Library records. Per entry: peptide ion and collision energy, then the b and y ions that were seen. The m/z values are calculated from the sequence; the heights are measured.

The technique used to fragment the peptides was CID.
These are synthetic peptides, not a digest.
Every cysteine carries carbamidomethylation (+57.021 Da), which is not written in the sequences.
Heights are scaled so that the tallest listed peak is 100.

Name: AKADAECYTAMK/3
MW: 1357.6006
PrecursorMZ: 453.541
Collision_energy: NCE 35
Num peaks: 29
136.092 4 b(3)^2+
147.113 11 y(1)
175.099 3 y(3)^2+
200.139 14 b(2)
225.623 8 y(4)^2+
229.124 3 b(5)^2+
271.176 4 b(3)
278.153 19 y(2)
293.645 61 b(6)^2+
307.154 16 y(5)^2+
349.190 23 y(3)
373.661 95 b(7)^2+
386.203 11 b(4)
387.170 90 y(6)^2+
450.238 2 y(4)
457.241 11 b(5)
487.210 9 y(8)^2+
505.716 13 b(9)^2+
541.235 14 b(10)^2+
544.723 2 y(9)^2+
580.242 53 y(10)^2+
586.283 55 b(6)
606.755 24 b(11)^2+
613.301 100 y(5)
644.289 4 y(11)^2+
746.314 21 b(7)
773.332 51 y(6)
909.377 2 b(8)
1081.462 2 b(10)

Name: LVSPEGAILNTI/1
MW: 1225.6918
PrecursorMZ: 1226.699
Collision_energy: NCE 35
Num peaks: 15
397.245 2 b(4)
526.287 1 b(5)
573.361 3 y(5)
583.309 2 b(6)
644.398 2 y(6)
654.346 25 b(7)
701.419 5 y(7)
767.430 69 b(8)
830.462 3 y(8)
880.514 64 b(9)
927.515 100 y(9)
994.557 41 b(10)
1014.547 98 y(10)
1095.604 56 b(11)
1113.615 2 y(11)

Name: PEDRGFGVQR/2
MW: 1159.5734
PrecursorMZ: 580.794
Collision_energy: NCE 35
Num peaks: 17
175.119 3 y(1)
227.103 1 b(2)
342.130 1 b(3)
402.246 3 y(3)
410.233 53 y(7)^2+
459.267 6 y(4)
467.746 100 y(8)^2+
493.738 3 b(9)^2+
498.231 4 b(4)
532.268 3 y(9)^2+
555.252 1 b(5)
606.336 2 y(5)
663.357 12 y(6)
702.321 2 b(6)
759.342 2 b(7)
858.410 5 b(8)
986.469 12 b(9)

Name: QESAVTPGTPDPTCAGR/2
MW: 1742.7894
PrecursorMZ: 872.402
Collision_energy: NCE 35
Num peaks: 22
345.140 1 b(3)
416.178 2 b(4)
463.208 1 y(4)
487.722 3 y(9)^2+
515.246 5 b(5)
516.232 1 y(10)^2+
564.759 6 y(11)^2+
615.283 9 y(12)^2+
616.294 17 b(6)
661.309 43 y(6)
743.851 2 y(15)^2+
770.368 1 b(8)
776.336 2 y(7)
808.373 2 y(16)^2+
974.436 3 y(9)
1031.458 4 y(10)
1083.495 5 b(11)
1128.510 100 y(11)
1229.558 33 y(12)
1328.626 4 y(13)
1399.663 1 y(14)
1486.695 2 y(15)

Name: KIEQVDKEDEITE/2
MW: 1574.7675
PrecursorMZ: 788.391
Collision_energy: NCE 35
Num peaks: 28
242.186 2 b(2)
249.108 12 y(2)
357.195 3 b(6)^2+
362.192 3 y(3)
371.229 10 b(3)
485.764 2 b(8)^2+
491.235 3 y(4)
499.287 6 b(4)
543.277 11 b(9)^2+
598.356 39 b(5)
606.262 2 y(5)
607.799 14 b(10)^2+
664.341 100 b(11)^2+
713.383 43 b(6)
714.864 70 b(12)^2+
724.344 9 y(12)^2+
735.304 3 y(6)
841.478 15 b(7)
863.399 23 y(7)
970.520 11 b(8)
978.426 24 y(8)
1077.495 10 y(9)
1085.547 29 b(9)
1205.553 9 y(10)
1214.590 23 b(10)
1327.674 39 b(11)
1334.596 16 y(11)
1447.680 9 y(12)

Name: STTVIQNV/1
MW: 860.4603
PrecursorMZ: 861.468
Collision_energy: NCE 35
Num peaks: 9
290.135 2 b(3)
360.188 46 y(3)
389.203 22 b(4)
473.272 45 y(4)
502.287 50 b(5)
572.340 11 y(5)
630.346 48 b(6)
673.388 29 y(6)
744.389 100 b(7)

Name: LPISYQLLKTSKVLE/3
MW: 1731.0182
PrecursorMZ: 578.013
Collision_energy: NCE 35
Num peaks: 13
211.144 12 b(2)
261.145 4 y(2)
528.826 20 b(9)^2+
661.390 12 y(11)^2+
676.388 12 y(6)
702.382 4 b(6)
704.906 80 y(12)^2+
736.448 24 b(13)^2+
761.448 96 y(13)^2+
792.990 12 b(14)^2+
804.483 8 y(7)
809.974 100 y(14)^2+
815.466 8 b(7)

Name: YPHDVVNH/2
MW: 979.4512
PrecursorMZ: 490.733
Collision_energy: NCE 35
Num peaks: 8
156.077 2 y(1)
261.123 1 b(2)
360.675 100 y(6)^2+
409.201 5 y(7)^2+
468.257 3 y(4)
583.283 3 y(5)
720.342 3 y(6)
825.389 1 b(7)

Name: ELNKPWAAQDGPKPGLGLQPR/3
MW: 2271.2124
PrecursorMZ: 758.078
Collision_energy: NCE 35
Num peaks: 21
243.134 2 b(2)
357.177 2 b(3)
483.298 2 y(9)^2+
531.825 1 y(10)^2+
560.335 25 y(11)^2+
570.336 2 y(5)
617.849 1 y(12)^2+
683.420 3 y(6)
717.397 6 y(14)^2+
718.370 2 b(13)^2+
740.441 11 y(7)
795.407 2 b(15)^2+
837.494 19 y(8)
839.441 2 b(7)
845.955 4 y(16)^2+
894.481 100 y(17)^2+
958.529 5 y(18)^2+
1015.550 5 y(19)^2+
1038.537 1 b(9)
1119.663 5 y(11)
1153.564 7 b(10)

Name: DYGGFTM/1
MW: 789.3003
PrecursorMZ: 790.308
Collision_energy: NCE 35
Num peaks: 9
251.106 3 y(2)
279.098 2 b(2)
336.119 3 b(3)
393.140 5 b(4)
398.174 4 y(3)
455.196 10 y(4)
512.217 51 y(5)
540.209 86 b(5)
641.257 100 b(6)

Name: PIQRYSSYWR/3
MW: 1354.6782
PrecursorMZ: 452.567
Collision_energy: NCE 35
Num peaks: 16
211.144 4 b(2)
248.156 1 b(4)^2+
329.687 2 b(5)^2+
339.203 1 b(3)
361.198 3 y(2)
373.203 3 b(6)^2+
416.719 3 b(7)^2+
431.198 25 y(6)^2+
498.251 2 b(8)^2+
509.249 4 y(7)^2+
524.262 3 y(3)
573.278 100 y(8)^2+
611.294 5 y(4)
629.820 42 y(9)^2+
658.367 1 b(5)
698.326 2 y(5)

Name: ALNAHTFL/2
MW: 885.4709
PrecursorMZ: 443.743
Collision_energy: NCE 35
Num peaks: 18
132.102 9 y(1)
185.128 20 b(2)
254.137 1 b(5)^2+
279.170 5 y(2)
299.171 6 b(3)
304.661 5 b(6)^2+
351.682 8 y(6)^2+
370.208 7 b(4)
378.195 16 b(7)^2+
380.218 10 y(3)
408.224 13 y(7)^2+
507.267 6 b(5)
517.277 5 y(4)
588.314 13 y(5)
608.315 4 b(6)
702.357 100 y(6)
755.383 59 b(7)
815.441 1 y(7)

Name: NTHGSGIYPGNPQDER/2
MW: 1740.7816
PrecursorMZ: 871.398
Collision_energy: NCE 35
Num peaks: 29
304.162 11 y(2)
410.178 4 b(4)
419.188 2 y(3)
456.712 2 y(8)^2+
492.730 6 b(10)^2+
497.210 5 b(5)
538.244 2 y(9)^2+
594.786 2 y(10)^2+
598.278 86 b(12)^2+
644.300 22 y(5)
667.316 22 b(7)
758.343 4 y(6)
763.853 38 y(14)^2+
814.377 5 y(15)^2+
815.364 12 y(7)
830.379 65 b(8)
912.417 100 y(8)
927.432 23 b(9)
984.453 2 b(10)
1075.480 40 y(9)
1098.496 12 b(11)
1188.564 4 y(10)
1245.586 14 y(11)
1323.608 4 b(13)
1332.618 9 y(12)
1389.639 21 y(13)
1438.635 21 b(14)
1526.698 1 y(14)
1567.677 9 b(15)

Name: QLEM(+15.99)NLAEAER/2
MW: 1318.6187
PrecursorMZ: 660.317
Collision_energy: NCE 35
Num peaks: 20
242.150 5 b(2)
304.162 17 y(2)
371.193 3 b(3)
375.199 55 y(3)
475.224 13 y(8)^2+
504.241 62 y(4)
518.228 2 b(4)
539.745 14 y(9)^2+
575.278 100 y(5)
596.287 4 y(10)^2+
632.271 4 b(5)
688.362 18 y(6)
745.355 4 b(6)
802.405 26 y(7)
816.392 5 b(7)
945.435 6 b(8)
949.441 15 y(8)
1016.472 3 b(9)
1078.483 25 y(9)
1145.514 5 b(10)